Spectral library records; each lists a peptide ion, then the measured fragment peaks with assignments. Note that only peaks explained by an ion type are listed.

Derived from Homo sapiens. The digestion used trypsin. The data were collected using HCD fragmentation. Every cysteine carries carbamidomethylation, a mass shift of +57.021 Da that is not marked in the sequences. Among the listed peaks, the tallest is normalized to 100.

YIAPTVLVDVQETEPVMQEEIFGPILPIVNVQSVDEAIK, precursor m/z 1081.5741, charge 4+
120.081 | 6 (F immonium)
136.076 | 5 (Y immonium)
147.113 | 9 (y1)
155.081 | 5 (internal-GP)
169.134 | 8 (internal-PV-CO)
183.149 | 30 (internal-PI-CO)
197.129 | 12 (internal-PV)
211.144 | 22 (internal-PI)
243.134 | 10 (internal-EI)
249.160 | 15 (a2)
258.108 | 7 (internal-QE)
260.105 | 5 (internal-MQ)
260.196 | 7 (y2)
268.165 | 19 (internal-GPI)
277.154 | 17 (b2)
310.213 | 6 (internal-PIV)
324.228 | 11 (internal-PIL)
348.192 | 9 (b3)
387.151 | 9 (internal-QEE)
411.259 | 6 (internal-PTVL)
415.233 | 9 (internal-IFGP)
424.255 | 8 (internal-PIVN)
456.229 | 13 (internal-PVMQ)
460.274 | 6 (y4)
510.328 | 6 (internal-PTVLV)
518.191 | 6 (internal-MQEE)
523.324 | 7 (internal-PIVNV)
575.304 | 10 (y5)
585.271 | 15 (internal-PVMQE)
625.352 | 11 (internal-PTVLVD)
627.350 | 10 (b6-H2O)
645.361 | 19 (b6)
674.370 | 5 (y6)
706.391 | 36 (y13^2+)
714.309 | 26 (internal-PVMQEE)
758.444 | 12 (b7)
761.403 | 20 (y7)
762.940 | 6 (y14^2+)
839.500 | 6 (b8-H2O)
857.515 | 18 (b8)
868.005 | 9 (y16^2+)
871.452 | 5 (y8-H2O)
872.434 | 13 (y8-NH3)
889.461 | 22 (y8)
972.537 | 7 (b9)
988.536 | 14 (y9)
1071.615 | 10 (b10)
1102.575 | 30 (y10)
1199.666 | 7 (b11)
1201.650 | 22 (y11)
1328.709 | 5 (b12)
1394.742 | 5 (y13-NH3)
1411.777 | 100 (y13)
1524.850 | 7 (y14)
1540.795 | 6 (b14-H2O)
1558.784 | 11 (b14)
Reliability: 0.99